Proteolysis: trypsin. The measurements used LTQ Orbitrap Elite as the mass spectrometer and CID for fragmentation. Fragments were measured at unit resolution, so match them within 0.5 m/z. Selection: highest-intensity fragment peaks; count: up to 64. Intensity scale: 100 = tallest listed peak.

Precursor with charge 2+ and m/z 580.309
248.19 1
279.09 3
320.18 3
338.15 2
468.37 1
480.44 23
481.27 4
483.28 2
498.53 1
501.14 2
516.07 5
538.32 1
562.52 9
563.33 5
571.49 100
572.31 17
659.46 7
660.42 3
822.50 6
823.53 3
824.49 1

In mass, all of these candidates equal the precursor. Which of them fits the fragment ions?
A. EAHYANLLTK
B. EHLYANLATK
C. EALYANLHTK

A = EAHYANLLTK. Matched b and y fragment ions: 8 for A, 2 for B and 4 for C.

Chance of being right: 99%
Explained peaks:
- y2, 248.19
- b3-H2O, 320.18
- b3, 338.15
- y8^2, 480.44
- b4-H2O, 483.28
- b4, 501.14
- y9^2, 516.07
- parent-H2O^2, 571.49
- y6, 659.46
- y6 iso1, 660.42
- y7, 822.50
- y7 iso1, 823.53